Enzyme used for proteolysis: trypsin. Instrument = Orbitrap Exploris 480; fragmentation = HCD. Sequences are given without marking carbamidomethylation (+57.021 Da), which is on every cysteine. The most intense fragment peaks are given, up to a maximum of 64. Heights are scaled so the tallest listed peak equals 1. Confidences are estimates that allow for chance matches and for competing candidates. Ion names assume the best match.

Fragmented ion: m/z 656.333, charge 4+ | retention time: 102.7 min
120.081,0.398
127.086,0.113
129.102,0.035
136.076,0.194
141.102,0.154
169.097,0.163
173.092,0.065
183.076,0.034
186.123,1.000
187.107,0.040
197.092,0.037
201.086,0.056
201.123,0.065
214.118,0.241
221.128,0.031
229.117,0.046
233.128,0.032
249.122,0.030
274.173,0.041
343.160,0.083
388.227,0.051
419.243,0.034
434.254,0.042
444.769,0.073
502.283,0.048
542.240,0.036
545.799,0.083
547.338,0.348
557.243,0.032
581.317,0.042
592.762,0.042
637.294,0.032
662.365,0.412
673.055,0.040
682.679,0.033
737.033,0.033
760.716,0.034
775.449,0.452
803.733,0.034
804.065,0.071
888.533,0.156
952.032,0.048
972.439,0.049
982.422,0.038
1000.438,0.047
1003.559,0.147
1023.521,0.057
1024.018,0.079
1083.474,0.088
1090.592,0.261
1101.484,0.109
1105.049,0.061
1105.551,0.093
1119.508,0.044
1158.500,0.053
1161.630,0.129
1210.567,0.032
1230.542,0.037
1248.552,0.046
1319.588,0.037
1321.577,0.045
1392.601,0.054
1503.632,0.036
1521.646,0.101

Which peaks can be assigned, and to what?
ion	m/z
y3	434.254
y4	547.338
y4²⁺	274.173
y5	662.365
y6	775.449
y6²⁺	388.227
y7	888.533
y7²⁺	444.769
y8	1003.559
y8²⁺	502.283
y9	1090.592
y9²⁺	545.799
y10	1161.630
y10²⁺	581.317
y17²⁺	1023.521
y17³⁺	682.679
y18²⁺	1105.049
y18³⁺	737.033
y19³⁺	760.716
y20³⁺	803.733
b2	214.118
b3	343.160
y1-H2O	129.102
b2-NH3	197.092
a2	186.123
EA-CO internal	173.092
EA-H2O internal	183.076
EA internal	201.086
VE-CO internal	201.123
TF-CO internal	221.128
VE internal	229.117
TF internal	249.122
imm F	120.081
imm Y	136.076
y20³⁺ isotope	804.065
y17²⁺ isotope	1024.018
y18²⁺ isotope	1105.551

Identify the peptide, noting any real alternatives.
NVEAYTSRYETFASDIIDLRMK
Match confidence: 0.90

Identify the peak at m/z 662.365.
m/z 662.365 is due to y5, that is, the last 5 residues (DLRMK), charge 1+.

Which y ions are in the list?
y3, y4, y5, y6, y7, y8, y9, y10, y17, y18, y19 and y20.

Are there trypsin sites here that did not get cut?
2, namely after R8 and R20.

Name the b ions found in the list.
b2 and b3.